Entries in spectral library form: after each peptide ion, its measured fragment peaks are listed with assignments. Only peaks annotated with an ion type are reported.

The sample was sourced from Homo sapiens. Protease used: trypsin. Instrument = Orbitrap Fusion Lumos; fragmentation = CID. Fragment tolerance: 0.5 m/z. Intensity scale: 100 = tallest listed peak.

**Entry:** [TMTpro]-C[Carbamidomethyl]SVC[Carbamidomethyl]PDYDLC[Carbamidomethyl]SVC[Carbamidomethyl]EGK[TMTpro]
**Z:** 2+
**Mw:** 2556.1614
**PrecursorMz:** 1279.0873
Product m/z abundance   assignment
465.4       24.1        b1
508.4       24.1        y2
509.4       4.5         y2 iso1
524.4       6.7         a2
552.3       25.0        b2
553.3       11.1        b2 iso1
623.4       15.4        a3
633.3       8.0         b3-H2O
651.3       39.1        b3
652.4       17.3        b3 iso1
797.4       69.8        y4
798.4       28.2        y4 iso1
811.3       72.2        b4
812.4       37.5        b4 iso1
896.5       13.1        y5
983.4       36.6        y6
1023.5      100.0       b6
1024.5      53.0        b6 iso1
1126.4      6.1         y7-NH3
1143.6      32.4        y7
1144.6      23.8        y7 iso1
1158.6      5.2         a7
1186.5      22.2        b7
1239.6      5.8         y8-NH3
1256.7      75.9        y8
1301.6      48.8        b8
1371.6      15.4        y9
1414.6      19.1        b9
1517.8      8.6         y10-NH3
1534.7      57.3        y10
1574.7      16.2        b10
1575.7      17.0        b10 iso1
1661.6      5.3         b11
1729.8      6.8         y12-NH3
1730.7      5.0         y12-NH3 iso1
1746.7      49.5        y12
1760.7      9.8         b12
1889.7      4.3         y13-NH3
1906.8      16.9        y13
1920.7      8.5         b13
1921.7      9.5         b13 iso1
Certainty: almost certain

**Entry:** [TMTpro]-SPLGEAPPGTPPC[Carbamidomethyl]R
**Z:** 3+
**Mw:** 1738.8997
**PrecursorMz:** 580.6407
Product m/z abundance   assignment
430.4       27.3        b6++
441.5       100.0       y8++
477.0       3.9         y9++
478.9       6.1         b7++
529.3       8.1         y4
530.2       1.2         y4 iso1
541.4       3.1         y10++
602.4       2.0         b3
606.3       15.2        b10++
659.5       5.6         b4
784.5       4.4         y7
788.4       3.2         b5
859.4       43.2        b6
860.5       5.8         b6 iso1
881.5       12.7        y8
882.5       2.3         y8 iso1
Certainty: almost certain

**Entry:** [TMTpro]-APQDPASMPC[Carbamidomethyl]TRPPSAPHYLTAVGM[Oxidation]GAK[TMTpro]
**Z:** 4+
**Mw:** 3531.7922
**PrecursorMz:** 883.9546
Product m/z abundance   assignment
451.4       19.9        y1
452.5       3.0         y1 iso1
522.3       9.3         y2
579.4       22.4        y3
580.5       5.4         y3 iso1
716.4       21.5        b4
717.5       9.7         b4 iso1
726.5       14.3        y4
783.4       52.8        y5
784.4       20.7        y5 iso1
789.4       10.3        b19+++
818.5       16.6        y13++
827.4       44.9        b20+++
855.3       67.0        y21+++
917.9       100.0       b23+++
953.7       5.9         y7
1028.3      27.6        y17-H2O++ or b27+++
1102.5      9.7         b8
1103.4      3.1         b8 iso1
1167.5      10.8        y19++
Certainty: almost certain

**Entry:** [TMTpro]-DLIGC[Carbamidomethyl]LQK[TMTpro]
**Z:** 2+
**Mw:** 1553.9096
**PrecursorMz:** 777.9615
Product m/z abundance   assignment
420.4       53.6        b1
451.4       48.3        y1
452.4       8.3         y1 iso1
533.3       27.3        b2
579.4       20.9        y2
646.4       57.7        b3
692.4       32.9        y3
703.5       18.0        b4
769.3       57.2        parent-H2O++
909.5       100.0       y5
910.5       8.4         y5 iso1
976.7       15.3        b6
1087.5      32.3        b7-NH3
1088.4      23.3        b7-NH3 iso1
1104.6      33.1        b7
1135.8      70.7        y7
Certainty: almost certain